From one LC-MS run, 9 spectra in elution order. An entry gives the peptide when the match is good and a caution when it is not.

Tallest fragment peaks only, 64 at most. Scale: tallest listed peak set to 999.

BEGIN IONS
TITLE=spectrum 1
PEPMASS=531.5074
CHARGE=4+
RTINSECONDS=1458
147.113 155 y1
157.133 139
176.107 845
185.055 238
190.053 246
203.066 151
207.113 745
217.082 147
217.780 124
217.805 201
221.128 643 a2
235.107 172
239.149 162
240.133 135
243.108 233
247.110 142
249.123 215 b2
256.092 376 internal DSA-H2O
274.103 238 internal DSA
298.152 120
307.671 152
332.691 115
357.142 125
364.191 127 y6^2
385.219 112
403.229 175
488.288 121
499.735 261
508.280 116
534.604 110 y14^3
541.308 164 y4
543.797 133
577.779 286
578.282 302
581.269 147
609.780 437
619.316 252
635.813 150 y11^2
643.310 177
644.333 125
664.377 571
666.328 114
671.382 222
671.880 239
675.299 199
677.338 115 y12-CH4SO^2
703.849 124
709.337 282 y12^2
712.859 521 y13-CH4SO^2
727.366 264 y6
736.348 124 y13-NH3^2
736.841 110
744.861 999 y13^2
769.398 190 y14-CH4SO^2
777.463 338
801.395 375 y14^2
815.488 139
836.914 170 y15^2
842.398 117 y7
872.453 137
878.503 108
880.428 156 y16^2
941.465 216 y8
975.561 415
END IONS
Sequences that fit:
1. FTDSAIAM[Oxidation]NSKVN[Deamidated]GEHKEK (almost certain)

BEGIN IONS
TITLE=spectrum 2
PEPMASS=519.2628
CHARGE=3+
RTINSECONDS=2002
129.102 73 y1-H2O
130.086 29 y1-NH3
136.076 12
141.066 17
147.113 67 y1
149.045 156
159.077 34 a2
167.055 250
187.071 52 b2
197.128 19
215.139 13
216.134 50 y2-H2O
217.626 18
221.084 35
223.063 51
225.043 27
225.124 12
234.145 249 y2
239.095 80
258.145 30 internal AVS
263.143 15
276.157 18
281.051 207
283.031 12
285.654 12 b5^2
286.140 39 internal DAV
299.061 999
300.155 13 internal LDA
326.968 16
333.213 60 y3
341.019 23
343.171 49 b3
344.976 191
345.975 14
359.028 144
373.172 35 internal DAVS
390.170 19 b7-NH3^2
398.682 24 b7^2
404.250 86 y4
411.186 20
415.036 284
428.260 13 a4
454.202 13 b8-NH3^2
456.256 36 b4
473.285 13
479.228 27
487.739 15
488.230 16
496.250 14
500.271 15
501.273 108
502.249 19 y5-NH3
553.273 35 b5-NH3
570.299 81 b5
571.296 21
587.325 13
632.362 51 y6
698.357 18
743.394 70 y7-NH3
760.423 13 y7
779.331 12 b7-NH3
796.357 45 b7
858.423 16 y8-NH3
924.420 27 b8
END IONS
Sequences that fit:
1. GERLNQ[Ammonia-loss]DQLDAVSK (less likely)

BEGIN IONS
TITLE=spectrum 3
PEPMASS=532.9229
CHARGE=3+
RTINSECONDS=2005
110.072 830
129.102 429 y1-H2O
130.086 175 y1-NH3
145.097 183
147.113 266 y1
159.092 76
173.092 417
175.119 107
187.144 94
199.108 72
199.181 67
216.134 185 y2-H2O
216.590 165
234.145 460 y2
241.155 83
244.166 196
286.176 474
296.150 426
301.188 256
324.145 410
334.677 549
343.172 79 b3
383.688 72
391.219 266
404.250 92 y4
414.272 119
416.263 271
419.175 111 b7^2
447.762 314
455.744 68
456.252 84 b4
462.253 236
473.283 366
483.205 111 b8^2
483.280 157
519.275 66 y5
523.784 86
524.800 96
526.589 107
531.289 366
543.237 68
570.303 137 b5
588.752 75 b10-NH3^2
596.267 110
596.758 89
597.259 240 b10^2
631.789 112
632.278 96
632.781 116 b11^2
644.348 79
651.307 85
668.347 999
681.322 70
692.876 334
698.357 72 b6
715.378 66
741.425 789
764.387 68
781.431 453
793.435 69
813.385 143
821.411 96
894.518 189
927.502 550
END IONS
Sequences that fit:
1. GERLNQDQLDAVSK with an aluminium ion in place of three protons (+23.958 Da) (unlocalised) (highly likely)

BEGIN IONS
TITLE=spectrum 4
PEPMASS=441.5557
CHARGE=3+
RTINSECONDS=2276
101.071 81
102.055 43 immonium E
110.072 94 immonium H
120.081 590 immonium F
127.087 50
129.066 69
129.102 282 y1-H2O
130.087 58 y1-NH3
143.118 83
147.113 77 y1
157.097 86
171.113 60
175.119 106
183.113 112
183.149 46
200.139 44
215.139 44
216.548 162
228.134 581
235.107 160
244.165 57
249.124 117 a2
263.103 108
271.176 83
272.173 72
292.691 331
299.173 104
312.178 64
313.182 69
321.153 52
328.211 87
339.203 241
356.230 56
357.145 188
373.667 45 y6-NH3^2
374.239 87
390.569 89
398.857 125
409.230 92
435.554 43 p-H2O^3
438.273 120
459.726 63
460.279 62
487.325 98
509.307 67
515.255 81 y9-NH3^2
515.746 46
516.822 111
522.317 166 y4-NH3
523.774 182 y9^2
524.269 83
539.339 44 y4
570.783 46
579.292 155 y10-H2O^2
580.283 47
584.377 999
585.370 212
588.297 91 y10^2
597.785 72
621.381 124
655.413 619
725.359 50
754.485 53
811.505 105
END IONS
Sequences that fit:
1. FELAVDAVHRK + a calcium ion in place of two protons (+37.947 Da) (site open) (about even)

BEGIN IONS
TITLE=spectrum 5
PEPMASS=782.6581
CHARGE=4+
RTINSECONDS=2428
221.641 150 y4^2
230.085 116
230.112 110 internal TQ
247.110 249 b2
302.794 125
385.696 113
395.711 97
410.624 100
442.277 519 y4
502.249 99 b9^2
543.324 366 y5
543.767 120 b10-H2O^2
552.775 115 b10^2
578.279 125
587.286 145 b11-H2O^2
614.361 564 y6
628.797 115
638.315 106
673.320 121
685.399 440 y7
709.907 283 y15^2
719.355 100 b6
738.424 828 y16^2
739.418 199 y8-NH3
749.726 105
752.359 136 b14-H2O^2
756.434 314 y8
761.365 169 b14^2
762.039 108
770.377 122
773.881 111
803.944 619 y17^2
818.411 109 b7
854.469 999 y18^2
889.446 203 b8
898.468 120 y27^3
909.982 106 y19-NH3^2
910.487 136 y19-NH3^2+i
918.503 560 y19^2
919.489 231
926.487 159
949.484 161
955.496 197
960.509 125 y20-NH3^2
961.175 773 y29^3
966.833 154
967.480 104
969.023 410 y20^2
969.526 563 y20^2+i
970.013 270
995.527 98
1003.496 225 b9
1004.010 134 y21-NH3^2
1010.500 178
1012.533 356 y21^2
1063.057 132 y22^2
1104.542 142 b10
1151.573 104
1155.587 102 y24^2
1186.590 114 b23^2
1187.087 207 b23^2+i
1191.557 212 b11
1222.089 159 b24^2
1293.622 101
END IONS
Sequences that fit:
1. VM[Oxidation]STQRVANTSTQTMGPR[Dimethyl]PAAAAAAATPAVR (more likely than not)

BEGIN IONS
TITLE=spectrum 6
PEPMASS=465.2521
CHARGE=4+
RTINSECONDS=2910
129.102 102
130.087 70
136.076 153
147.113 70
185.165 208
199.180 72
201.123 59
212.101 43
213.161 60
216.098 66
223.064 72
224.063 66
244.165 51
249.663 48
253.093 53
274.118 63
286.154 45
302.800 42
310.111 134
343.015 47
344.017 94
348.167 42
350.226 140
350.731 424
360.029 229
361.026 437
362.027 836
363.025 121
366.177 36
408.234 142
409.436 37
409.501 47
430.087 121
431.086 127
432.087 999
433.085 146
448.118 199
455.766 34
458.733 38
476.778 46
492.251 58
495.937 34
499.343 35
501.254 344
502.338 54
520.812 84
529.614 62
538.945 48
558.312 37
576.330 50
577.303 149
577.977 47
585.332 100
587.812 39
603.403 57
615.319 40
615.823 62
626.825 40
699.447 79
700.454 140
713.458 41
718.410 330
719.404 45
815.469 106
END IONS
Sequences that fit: unassigned

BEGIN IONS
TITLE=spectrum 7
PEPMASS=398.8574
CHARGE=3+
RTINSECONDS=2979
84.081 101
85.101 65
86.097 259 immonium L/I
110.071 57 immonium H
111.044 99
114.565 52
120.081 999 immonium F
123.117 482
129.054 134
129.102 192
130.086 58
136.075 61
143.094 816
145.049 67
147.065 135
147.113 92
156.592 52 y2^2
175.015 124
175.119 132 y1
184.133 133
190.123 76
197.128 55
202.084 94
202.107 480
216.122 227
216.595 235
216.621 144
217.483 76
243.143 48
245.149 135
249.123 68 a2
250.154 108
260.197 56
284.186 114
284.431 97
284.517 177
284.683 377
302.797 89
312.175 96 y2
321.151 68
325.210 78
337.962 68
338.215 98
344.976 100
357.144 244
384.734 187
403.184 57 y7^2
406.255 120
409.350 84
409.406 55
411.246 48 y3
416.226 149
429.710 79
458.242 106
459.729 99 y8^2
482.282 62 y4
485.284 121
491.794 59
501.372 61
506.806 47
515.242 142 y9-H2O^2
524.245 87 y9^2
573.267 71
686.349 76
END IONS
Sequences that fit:
1. FELAVDAVHR plus a calcium ion in place of two protons (+37.947 Da), site not determined (more likely than not)

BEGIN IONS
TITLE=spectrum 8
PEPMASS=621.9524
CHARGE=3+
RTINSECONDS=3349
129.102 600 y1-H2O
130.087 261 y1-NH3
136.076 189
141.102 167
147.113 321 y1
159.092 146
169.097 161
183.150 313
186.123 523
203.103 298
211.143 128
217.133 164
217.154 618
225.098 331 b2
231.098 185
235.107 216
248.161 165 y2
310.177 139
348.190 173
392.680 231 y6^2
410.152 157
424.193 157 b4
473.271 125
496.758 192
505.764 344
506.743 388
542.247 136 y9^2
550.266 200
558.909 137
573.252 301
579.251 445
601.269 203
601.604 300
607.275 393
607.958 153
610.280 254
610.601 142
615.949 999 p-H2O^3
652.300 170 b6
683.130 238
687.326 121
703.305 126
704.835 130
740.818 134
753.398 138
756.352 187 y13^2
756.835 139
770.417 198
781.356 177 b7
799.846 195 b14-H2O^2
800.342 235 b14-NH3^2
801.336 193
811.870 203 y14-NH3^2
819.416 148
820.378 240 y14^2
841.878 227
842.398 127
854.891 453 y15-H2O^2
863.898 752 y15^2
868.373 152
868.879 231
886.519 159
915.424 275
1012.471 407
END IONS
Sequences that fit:
1. HSQAVEELADQLEQTK + a calcium ion in place of two protons (+37.947 Da) (site open) (highly likely)

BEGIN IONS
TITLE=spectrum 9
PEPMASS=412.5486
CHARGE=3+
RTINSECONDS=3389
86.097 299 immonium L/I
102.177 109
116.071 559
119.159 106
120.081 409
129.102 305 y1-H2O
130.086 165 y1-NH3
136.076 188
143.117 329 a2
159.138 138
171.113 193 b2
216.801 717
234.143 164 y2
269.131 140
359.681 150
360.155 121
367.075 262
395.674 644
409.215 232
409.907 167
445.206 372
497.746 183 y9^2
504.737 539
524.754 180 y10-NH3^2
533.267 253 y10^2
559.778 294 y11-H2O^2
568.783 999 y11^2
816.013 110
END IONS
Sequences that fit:
1. VAAPAVLNDISK, carrying a calcium ion in place of two protons (+37.947 Da) at an undetermined site (about even)

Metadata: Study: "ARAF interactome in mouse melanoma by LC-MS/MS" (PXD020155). Taxon: Mus musculus. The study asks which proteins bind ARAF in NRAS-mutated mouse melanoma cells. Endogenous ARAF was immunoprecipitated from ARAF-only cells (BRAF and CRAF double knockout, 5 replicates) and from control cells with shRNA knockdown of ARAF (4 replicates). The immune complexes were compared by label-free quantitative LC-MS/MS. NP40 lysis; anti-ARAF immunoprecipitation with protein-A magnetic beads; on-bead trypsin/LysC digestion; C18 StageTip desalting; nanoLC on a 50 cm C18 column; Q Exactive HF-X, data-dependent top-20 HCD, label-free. The sample: strain: NRAS-mutated mouse melanoma cells; material: cultured melanoma cells; medium: HAM F-12 with 10% fetal bovine serum; extract: anti-ARAF immunoprecipitation, on-bead tryptic digest. Protease used: trypsin. The measurements used Q Exactive HF-X as the mass spectrometer and HCD for fragmentation.